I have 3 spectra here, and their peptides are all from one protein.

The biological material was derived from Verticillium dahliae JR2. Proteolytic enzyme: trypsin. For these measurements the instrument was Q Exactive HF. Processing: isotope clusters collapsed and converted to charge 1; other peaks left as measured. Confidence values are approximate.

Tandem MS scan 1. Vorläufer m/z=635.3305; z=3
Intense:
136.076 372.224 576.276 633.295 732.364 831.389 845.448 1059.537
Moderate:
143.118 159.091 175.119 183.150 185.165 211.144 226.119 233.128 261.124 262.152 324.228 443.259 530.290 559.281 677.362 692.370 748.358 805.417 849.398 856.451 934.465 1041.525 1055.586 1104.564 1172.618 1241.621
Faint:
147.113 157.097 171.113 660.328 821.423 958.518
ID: DKDEFLTPIIVGGQESR (confidence 0.99)
Fragment assignments: 175.119: y1 | 262.152: y2 | 576.276: y5 | 633.295: y6 | 732.364: y7 | 845.448: y8 | 1055.586: y10 | 748.358: b6 | 849.398: b7 | 1059.537: b9 | 1172.618: b10 | 226.119: b2-H2O | 831.389: b7-H2O | 1041.525: b9-H2O | 157.097: int VG | 183.150: int PI-CO | 211.144: int PI | 324.228: int PII

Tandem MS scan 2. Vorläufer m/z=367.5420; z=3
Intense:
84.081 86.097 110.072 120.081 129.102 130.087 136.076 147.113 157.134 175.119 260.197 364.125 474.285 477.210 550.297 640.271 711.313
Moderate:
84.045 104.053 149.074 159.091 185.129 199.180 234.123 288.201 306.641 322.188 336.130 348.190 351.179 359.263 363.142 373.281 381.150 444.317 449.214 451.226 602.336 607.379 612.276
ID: QDHLYAILK (confidence 0.99)
Fragment assignments: 147.113: y1 | 260.197: y2 | 373.281: y3 | 444.317: y4 | 607.379: y5 | 381.150: b3 | 129.102: y1-H2O | 130.087: y1-NH3 | 363.142: b3-H2O | 364.125: b3-NH3 | 477.210: b4-NH3 | 640.271: b5-NH3 | 711.313: b6-NH3 | 157.134: int AI-CO | 185.129: int AI | 348.190: int LYA | 84.045: imm. Q-NH3 | 84.081: imm. K-NH3 | 86.097: imm. L/I | 110.072: imm. H | 136.076: imm. Y

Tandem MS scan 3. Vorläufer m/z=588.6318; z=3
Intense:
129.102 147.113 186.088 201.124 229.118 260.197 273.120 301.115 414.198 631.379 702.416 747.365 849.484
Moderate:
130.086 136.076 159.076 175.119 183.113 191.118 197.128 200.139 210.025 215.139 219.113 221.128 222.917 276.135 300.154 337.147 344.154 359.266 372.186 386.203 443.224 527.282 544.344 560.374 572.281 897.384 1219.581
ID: IDANIDDGTFASNAVLK (confidence 0.99)
Fragment assignments: 147.113: y1 | 260.197: y2 | 359.266: y3 | 544.344: y5 | 631.379: y6 | 702.416: y7 | 849.484: y8 | 229.118: b2 | 300.154: b3 | 414.198: b4 | 527.282: b5 | 129.102: y1-H2O | 130.086: y1-NH3 | 201.124: a2 | 386.203: a4 | 159.076: int GT | 186.088: int AN | 191.118: int FA-CO | 219.113: int FA | 273.120: int ASN | 301.115: int DAN | 344.154: int ASNA | 372.186: int SNAV

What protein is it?
2,3-bisphosphoglycerate-independent phosphoglycerate mutase (BJF96_g4189, A0A2J8C680).

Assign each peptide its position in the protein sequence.
IDANIDDGTFASNAVLK (89-105), QDHLYAILK (133-141), DKDEFLTPIIVGGQESR (238-254).

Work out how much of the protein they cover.
Of 560 residues, they cover 43 (8%).